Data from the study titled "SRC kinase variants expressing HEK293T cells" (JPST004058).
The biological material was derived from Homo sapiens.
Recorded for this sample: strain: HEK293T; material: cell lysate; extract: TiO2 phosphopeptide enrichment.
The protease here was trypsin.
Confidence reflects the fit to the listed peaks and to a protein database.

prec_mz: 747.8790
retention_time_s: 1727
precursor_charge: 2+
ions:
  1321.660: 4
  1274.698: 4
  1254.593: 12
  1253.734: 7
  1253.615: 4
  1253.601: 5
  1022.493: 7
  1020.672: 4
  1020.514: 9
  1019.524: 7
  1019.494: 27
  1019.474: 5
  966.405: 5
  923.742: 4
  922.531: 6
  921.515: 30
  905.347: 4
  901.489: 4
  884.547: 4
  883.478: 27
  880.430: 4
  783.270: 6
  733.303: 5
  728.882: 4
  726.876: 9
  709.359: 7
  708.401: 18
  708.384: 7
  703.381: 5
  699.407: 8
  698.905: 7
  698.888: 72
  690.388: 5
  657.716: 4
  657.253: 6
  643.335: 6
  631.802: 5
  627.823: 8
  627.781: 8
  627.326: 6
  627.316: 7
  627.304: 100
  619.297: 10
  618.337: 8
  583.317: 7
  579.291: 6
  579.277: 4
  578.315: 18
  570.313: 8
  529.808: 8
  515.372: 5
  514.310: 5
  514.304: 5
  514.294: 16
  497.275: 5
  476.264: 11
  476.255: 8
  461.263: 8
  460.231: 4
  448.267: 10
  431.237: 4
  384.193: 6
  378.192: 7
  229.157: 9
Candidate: LQPHPQLS[Phospho]PEIR
Chance of being right: 90%
Other candidates: none found
Modified residues: phosphorylation on S8; Theoretical neutral mass: 1493.7392 Da; Error: +2.9 ppm; Matched intensity: 52%; Observed mass: 1493.743 Da
Annotated peaks: 448.267 [a4] | 460.231 [internal QPHP] | 461.263 [y8-H3PO4++] | 476.264 [b4] | 497.275 [y4-NH3] | 514.294 [y4] | 578.315 [y10-H3PO4++] | 583.317 [y5-H3PO4] | 627.304 [y10++] | 698.888 [precursor-H3PO4++] | 883.478 [b8-H3PO4] | 921.515 [y8-H3PO4] | 1019.494 [y8] | 1253.601 [y10]